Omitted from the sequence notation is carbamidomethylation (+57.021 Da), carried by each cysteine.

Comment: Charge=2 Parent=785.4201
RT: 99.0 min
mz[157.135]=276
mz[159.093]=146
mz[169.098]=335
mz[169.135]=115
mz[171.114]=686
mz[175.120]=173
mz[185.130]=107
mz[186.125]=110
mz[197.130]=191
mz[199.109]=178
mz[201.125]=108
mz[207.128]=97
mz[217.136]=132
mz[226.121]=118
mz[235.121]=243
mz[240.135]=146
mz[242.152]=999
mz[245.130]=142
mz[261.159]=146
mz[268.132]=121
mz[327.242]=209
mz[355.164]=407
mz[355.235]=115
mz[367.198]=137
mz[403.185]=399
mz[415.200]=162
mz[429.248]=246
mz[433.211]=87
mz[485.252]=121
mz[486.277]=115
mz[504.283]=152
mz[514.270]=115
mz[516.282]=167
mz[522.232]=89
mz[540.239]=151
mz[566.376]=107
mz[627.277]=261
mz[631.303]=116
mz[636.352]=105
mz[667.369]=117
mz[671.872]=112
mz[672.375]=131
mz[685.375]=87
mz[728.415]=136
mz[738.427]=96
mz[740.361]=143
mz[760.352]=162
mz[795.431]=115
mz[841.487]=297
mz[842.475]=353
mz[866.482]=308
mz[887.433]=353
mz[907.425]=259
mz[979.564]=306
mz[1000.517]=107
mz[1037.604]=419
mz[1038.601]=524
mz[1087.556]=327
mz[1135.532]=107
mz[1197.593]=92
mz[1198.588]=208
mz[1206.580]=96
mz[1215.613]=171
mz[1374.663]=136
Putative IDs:
  VAAIQSIFISHPTGE - high
Calculated mass: 1568.8199 Da
Matched intensity: 33%
Specificity: one end was not made by the enzyme
Assigned peaks: b2 (171.114) | b3 (242.152) | a4 (327.242) | b4 (355.235) | y4 (403.185) | int. FISH (485.252) | y5-H2O (522.232) | y6 (627.277) | y7 (740.361) | y8 (887.433) | y9 (1000.517) | y10 (1087.556) | y11-H2O (1197.593) | y11-NH3 (1198.588) | y11 (1215.613)

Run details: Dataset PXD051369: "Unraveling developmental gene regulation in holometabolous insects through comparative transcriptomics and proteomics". Source species: Bombyx mori. Conditions of this sample: material: whole animal; time: egg, freshly laid (white); stage: egg. Proteins were digested with trypsin. Instrument = Orbitrap Exploris 480; fragmentation = HCD.